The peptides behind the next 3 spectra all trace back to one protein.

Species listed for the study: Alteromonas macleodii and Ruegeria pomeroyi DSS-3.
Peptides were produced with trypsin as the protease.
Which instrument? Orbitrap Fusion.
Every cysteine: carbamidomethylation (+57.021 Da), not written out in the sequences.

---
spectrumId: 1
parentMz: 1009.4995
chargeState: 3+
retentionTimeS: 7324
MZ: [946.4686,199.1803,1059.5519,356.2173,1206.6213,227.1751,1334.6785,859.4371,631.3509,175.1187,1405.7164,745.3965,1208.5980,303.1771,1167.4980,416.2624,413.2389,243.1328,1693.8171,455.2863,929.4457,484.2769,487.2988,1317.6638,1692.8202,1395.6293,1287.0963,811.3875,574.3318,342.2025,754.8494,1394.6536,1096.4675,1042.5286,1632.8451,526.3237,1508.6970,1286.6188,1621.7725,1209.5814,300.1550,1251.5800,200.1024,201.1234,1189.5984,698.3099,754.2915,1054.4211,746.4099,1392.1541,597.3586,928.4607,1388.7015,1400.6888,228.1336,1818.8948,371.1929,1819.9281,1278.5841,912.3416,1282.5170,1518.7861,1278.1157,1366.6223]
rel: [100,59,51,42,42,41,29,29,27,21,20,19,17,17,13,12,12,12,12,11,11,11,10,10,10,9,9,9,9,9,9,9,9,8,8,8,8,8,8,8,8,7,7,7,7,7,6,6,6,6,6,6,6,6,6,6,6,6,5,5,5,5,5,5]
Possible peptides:
#1 IIEVAAGECHQWNLAQFLSNNGSALQR, secure, 99%
Annotation:
  175.1187 y1
  199.1803 a2
  200.1024 int AQ
  201.1234 int LS
  227.1751 b2
  228.1336 int NL
  243.1328 int IE
  300.1550 int EVA
  303.1771 y2
  342.2025 int IEV
  356.2173 b3
  371.1929 int EVAA
  413.2389 int IEVA
  416.2624 y3
  455.2863 b4
  487.2988 y4
  526.3237 b5
  574.3318 y5
  597.3586 b6
  631.3509 y6
  745.3965 y7
  754.8494 b13(2+)
  811.3875 b14(2+)
  859.4371 y8
  928.4607 y9-18
  929.4457 y9-17
  946.4686 y9
  1042.5286 y18(2+)
  1059.5519 y10
  1189.5984 y11-17
  1206.6213 y11
  1286.6188 y23(2+)
  1317.6638 y12-17
  1334.6785 y12
  1388.7015 y13-17
  1392.1541 y25-17(2+)
  1394.6536 b12
  1405.7164 y13
  1508.6970 b13
  1518.7861 y14
  1621.7725 b14
  1632.8451 y15
  1692.8202 b15
  1693.8171 b15+i

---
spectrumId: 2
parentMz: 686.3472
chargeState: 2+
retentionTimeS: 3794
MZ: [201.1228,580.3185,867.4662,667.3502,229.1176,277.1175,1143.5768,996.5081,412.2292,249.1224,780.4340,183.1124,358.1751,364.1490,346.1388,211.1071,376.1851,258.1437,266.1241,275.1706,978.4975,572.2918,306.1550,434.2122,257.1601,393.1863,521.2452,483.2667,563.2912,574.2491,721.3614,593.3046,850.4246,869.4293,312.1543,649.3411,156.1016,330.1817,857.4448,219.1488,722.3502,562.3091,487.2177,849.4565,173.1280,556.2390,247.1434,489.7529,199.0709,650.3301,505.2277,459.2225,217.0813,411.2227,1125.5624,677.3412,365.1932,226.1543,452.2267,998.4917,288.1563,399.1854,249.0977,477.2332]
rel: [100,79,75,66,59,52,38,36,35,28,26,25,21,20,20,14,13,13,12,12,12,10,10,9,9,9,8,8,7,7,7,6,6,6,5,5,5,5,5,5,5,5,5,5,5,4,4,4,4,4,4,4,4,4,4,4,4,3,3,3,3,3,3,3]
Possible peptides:
#1 EVFESLSPAHQK, secure, 99%
Annotation:
  199.0709 int ES-18
  201.1228 a2
  211.1071 b2-18
  217.0813 int ES
  219.1488 int VF-28
  229.1176 b2
  247.1434 int VF
  249.1224 int FE-28
  257.1601 y2-18
  258.1437 y2-17
  266.1241 int HQ
  275.1706 y2
  277.1175 int FE
  288.1563 int SLS
  306.1550 int PAH
  346.1388 int FES-18
  358.1751 b3-18
  364.1490 int FES
  376.1851 b3
  393.1863 int SPAH
  412.2292 y3
  434.2122 int PAHQ
  477.2332 a4
  483.2667 y4
  487.2177 b4-18
  489.7529 y9-18(2+)
  505.2277 b4
  563.2912 y5-17
  572.2918 y10(2+)
  574.2491 b5-18
  580.3185 y5
  649.3411 y6-18
  650.3301 y6-17
  667.3502 y6
  677.3412 prec-18(2+)
  780.4340 y7
  849.4565 y8-18
  867.4662 y8
  978.4975 y9-18
  996.5081 y9
  1125.5624 y10-18
  1143.5768 y10

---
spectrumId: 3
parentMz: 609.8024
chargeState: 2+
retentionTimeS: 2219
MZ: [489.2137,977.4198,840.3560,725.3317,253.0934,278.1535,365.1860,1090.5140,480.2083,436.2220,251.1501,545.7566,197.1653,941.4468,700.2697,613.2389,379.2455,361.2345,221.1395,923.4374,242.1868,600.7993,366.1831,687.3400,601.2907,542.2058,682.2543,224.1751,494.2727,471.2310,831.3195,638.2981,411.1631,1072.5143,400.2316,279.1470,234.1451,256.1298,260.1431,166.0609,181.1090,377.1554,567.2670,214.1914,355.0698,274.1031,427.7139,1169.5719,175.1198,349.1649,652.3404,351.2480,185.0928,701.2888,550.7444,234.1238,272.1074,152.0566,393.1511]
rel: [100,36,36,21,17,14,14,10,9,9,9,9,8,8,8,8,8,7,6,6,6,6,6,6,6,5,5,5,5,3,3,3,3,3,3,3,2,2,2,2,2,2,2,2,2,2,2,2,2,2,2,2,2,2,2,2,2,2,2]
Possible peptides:
#1 KIHDSAMASMK, secure, 99%
Annotation:
  214.1914 a2
  224.1751 b2-18
  242.1868 b2
  251.1501 int IH
  253.0934 int HD
  260.1431 y2-18
  274.1031 int DSA
  278.1535 y2
  351.2480 a3
  361.2345 b3-18
  365.1860 y3
  379.2455 b3
  411.1631 int HDSA
  427.7139 b8(2+)
  436.2220 y4
  471.2310 b9(2+)
  480.2083 y9-18(2+)
  489.2137 y9(2+)
  494.2727 b4
  545.7566 y10(2+)
  567.2670 y5
  600.7993 prec-18(2+)
  601.2907 prec-17(2+)
  638.2981 y6
  652.3404 b6
  725.3317 y7
  840.3560 y8
  923.4374 b9-18
  941.4468 b9
  977.4198 y9
  1090.5140 y10

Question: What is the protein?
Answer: Bacterial extracellular solute-binding protein, family 7 (SPO2573, Q5LQB9, Ruegeria pomeroyi).

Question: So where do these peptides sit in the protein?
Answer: EVFESLSPAHQK (253-264), IIEVAAGECHQWNLAQFLSNNGSALQR (265-291), KIHDSAMASMK (329-339).

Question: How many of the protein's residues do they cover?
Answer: 50 of 361 residues (14%).